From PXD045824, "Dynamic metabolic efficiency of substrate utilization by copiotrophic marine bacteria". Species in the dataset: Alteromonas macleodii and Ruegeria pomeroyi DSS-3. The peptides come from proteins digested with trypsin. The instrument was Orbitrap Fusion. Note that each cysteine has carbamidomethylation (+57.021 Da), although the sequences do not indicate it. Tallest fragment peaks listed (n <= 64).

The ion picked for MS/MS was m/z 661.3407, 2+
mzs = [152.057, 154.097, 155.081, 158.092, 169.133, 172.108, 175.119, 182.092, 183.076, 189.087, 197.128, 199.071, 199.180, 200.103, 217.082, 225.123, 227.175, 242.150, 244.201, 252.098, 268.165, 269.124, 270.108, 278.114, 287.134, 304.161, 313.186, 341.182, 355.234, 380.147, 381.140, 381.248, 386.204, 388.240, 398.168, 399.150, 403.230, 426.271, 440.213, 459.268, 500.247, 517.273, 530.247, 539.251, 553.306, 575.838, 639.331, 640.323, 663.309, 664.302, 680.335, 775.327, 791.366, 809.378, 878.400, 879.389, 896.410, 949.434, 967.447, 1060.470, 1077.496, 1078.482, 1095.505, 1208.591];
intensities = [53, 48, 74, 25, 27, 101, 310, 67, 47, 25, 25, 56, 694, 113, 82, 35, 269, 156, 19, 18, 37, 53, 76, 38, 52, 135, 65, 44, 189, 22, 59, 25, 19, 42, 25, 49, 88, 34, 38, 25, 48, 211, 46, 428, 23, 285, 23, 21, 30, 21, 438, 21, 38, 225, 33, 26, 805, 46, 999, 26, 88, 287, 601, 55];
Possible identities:
#1 LLQASEYNVER | secure, 99%
Modifications: none | Error: -0.4 ppm | Bond coverage: 10 of 10 | Protein match: ATP-dependent Clp protease ATP-binding subunit ClpX (clpX, Q5LUP9) | Taxon: Ruegeria pomeroyi | Observed mass: 1320.667 Da | Residues whose order the peaks leave open: none
Marked peaks:
y8+	967.447
y7+	896.410
a2+	199.180
y9+	1095.505
y5+	680.335
y9-H2O++	539.251
y1+	175.119
y9-NH3+	1078.482
b2+	227.175
y6+	809.378
y4+	517.273
b3+	355.234
int. LQ	242.150
y2+	304.161
int. QA	200.103
int. QA-CO	172.108
y3+	403.230
y9-H2O+	1077.496
int. SE	217.082
int. LQA	313.186
int. SE-H2O	199.071
y10+	1208.591
y2-NH3+	287.134
y4-NH3+	500.247
y8-H2O+	949.434
y6-H2O+	791.366
int. YN	278.114
b4+	426.271
y7-H2O+	878.400
y5-NH3+	663.309
y7-NH3+	879.389
y1-NH3+	158.092
int. SE-CO	189.087
int. SEY	380.147
y3-NH3+	386.204